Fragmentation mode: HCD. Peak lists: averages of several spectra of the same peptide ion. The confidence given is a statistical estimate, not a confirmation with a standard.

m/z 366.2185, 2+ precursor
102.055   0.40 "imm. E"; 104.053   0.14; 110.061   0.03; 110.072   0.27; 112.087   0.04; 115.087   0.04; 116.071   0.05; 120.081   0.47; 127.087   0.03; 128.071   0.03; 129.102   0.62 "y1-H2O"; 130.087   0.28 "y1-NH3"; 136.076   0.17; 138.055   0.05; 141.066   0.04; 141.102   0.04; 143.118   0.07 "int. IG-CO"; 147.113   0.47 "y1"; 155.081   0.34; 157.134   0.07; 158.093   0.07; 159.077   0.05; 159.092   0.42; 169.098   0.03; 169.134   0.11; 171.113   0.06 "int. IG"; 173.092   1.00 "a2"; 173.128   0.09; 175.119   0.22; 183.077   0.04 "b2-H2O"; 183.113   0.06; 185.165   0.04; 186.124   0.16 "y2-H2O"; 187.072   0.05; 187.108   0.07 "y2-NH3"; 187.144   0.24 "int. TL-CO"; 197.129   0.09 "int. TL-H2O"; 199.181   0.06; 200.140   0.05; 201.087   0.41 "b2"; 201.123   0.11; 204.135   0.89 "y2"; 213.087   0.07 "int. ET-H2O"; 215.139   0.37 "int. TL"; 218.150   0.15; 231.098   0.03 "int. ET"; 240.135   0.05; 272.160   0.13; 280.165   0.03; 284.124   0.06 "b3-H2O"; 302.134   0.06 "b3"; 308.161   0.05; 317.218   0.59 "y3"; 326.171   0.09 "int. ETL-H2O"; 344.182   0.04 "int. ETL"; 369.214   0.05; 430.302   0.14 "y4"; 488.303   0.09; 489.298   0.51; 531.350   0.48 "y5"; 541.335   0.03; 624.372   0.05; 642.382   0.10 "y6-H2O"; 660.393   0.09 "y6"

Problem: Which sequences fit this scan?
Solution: AETLIGK
Match confidence: 99%

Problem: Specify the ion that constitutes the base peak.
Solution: The ion a2 accounts for m/z 173.092: the first 2 residues (AE), charge 1+, minus CO.

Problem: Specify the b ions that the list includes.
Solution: b2 and b3.